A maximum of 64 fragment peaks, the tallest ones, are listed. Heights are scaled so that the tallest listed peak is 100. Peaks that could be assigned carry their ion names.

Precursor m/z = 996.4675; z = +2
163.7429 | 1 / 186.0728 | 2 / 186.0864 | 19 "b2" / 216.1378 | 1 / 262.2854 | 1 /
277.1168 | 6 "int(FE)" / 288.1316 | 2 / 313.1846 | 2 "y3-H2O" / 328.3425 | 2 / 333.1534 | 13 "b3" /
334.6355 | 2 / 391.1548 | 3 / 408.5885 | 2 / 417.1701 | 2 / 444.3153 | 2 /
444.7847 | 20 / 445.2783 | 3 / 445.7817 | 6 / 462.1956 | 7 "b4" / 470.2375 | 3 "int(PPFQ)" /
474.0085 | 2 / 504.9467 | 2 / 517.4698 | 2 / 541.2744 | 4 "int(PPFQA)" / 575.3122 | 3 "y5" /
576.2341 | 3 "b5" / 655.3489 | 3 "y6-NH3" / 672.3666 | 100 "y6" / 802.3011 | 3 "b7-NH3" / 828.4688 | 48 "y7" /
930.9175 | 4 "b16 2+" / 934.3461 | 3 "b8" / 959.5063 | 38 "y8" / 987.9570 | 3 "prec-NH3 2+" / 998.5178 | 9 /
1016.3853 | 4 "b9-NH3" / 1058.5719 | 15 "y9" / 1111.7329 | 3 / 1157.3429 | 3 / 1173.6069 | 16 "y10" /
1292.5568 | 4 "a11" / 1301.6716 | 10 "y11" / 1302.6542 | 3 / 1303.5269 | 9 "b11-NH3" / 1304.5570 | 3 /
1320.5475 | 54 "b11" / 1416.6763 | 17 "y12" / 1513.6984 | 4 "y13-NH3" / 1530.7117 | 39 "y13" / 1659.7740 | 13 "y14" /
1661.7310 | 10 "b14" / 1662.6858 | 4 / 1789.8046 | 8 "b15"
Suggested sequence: ANFENDQDVMRPPFQAL
Certainty: very high
Modified residues: none
Formula: C87H130N24O28S
Calculated mass: 1990.9207 Da
Precursor mass error: -0.1 ppm
Share of listed intensity explained: 86%
Backbone bonds with an ion: 14 of 16
Source protein: Neuropeptide-Like Protein (nlp-17, O62455)
Location: 20-36
Species: Caenorhabditis elegans
Residues the ladder does not order: A1-N2, P13-F14

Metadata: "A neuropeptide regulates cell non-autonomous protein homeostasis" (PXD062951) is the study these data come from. The sample under study is from Caenorhabditis elegans. Sample details: material: whole worms (adult hermaphrodites); time: day 2 of adulthood; medium: liquid culture with E. coli OP50; extract: methanol/water/acetic acid peptide extract, delipidated, size-excluded, C18 desalted. The analysis was done without digesting the sample with a protease. MS instrument: Q Exactive.